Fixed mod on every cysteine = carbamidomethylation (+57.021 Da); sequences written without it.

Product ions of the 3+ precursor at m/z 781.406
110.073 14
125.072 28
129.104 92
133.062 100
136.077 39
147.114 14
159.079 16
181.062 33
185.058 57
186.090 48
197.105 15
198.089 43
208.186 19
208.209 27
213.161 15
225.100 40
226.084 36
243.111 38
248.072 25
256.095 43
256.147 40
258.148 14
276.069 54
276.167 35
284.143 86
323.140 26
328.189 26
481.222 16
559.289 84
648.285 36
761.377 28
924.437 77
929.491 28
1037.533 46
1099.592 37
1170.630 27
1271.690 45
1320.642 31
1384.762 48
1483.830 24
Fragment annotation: -
Sequence: no peptide assigned

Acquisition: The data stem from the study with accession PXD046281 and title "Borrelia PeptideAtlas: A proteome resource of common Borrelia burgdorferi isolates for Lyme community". The sample analysed here came from Borreliella burgdorferi. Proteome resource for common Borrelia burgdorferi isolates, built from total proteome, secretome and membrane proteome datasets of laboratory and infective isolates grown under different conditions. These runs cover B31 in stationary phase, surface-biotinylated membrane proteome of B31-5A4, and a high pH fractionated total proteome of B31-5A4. Sample conditions: strain: B31; time: stationary phase; method: Q Exactive.